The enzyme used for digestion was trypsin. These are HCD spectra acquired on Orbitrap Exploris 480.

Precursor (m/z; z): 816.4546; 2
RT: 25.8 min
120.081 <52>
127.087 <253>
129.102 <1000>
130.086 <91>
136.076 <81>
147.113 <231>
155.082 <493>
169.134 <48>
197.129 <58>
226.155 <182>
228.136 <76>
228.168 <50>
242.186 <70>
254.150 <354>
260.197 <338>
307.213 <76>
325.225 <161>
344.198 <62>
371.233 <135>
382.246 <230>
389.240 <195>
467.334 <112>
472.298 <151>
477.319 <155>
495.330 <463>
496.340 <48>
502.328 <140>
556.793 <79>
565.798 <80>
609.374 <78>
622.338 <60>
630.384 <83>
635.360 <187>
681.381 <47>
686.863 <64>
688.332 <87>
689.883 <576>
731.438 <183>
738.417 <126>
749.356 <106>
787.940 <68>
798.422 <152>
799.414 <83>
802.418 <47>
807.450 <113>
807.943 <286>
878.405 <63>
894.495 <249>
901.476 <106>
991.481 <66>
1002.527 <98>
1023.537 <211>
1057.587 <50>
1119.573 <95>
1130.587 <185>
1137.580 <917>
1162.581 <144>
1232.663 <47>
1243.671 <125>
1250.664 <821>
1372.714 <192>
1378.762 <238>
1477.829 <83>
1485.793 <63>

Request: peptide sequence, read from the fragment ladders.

Precursor neutral mass is 1630.895 Da (m/z 816.4546, charge state 2+).

y ions, from the C-terminus, starting at water plus a proton (19.018):
y1 147.113: +128.095 = K
y2 260.197: +113.084 = L/I
y3 389.240: +129.043 = E
y4 502.328: +113.088 = L/I
y5 630.384: +128.056 = Q
y6 731.438: +101.054 = T
y7 894.495: +163.057 = Y
y8 1023.537: +129.042 = E
y9 1137.580: +114.043 = N
y10 1250.664: +113.084 = L/I
y11 1378.762: +128.098 = K
y12 1477.829: +99.067 = V
What remains between the final y ion and the whole peptide (MH+)? 154.07 = a gap that fits G + P (order open)

b series, N-terminal residue first, counted from a proton (1.007):
b2 155.082: +154.075 = a gap that fits G + P (order open)
b3 254.150: +99.068 = V
b4 382.246: +128.096 = K
b5 495.330: +113.084 = L/I
b6 609.374: +114.044 = N
b7 738.417: +129.043 = E
b8 901.476: +163.059 = Y
b9 1002.527: +101.051 = T
b10 1130.587: +128.060 = Q
b11 1243.671: +113.084 = L/I
b12 1372.714: +129.043 = E
b13 1485.793: +113.079 = L/I
Beyond the last b ion, up to the whole peptide (MH+, less water): 128.10 = K

Sequence with mass gaps: <gap 154.075>VKLNEYTQLELK. Leu and Ile weigh the same, so both are written L.

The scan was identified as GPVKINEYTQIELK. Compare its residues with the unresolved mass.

GP accounts for the 154.075 gap (calc. 154.074).
The whole peptide comes to 1630.893 Da, against 1630.895 measured.

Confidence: very high
Explained peaks: 127.09 a2 | 129.10 y1-18 | 130.09 y1-17 | 136.08 Y immonium | 147.11 y1 | 155.08 b2 | 169.13 internal PV-28 | 197.13 internal PV | 226.16 a3 | 228.14 internal IN | 242.19 y2-18 | 254.15 b3 | 260.20 y2 | 325.23 internal PVK | 371.23 y3-18 | 382.25 b4 | 389.24 y3 | 467.33 a5 | 477.32 b5-18 | 495.33 b5 | 502.33 y4 | 556.79 b10-18^2 | 565.80 b10^2 | 609.37 b6 | 622.34 b11^2 | 630.38 y5 | 686.86 b12^2 | 689.88 y11^2 | 731.44 y6 | 738.42 b7 | 787.94 y13^2 | 807.45 parent-18^2 | 807.94 parent-17^2 | 894.50 y7 | 901.48 b8 | 1002.53 b9 | 1023.54 y8 | 1119.57 y9-18 | 1130.59 b10 | 1137.58 y9 | 1232.66 y10-18 | 1243.67 b11 | 1250.66 y10 | 1372.71 b12 | 1378.76 y11 | 1477.83 y12 | 1485.79 b13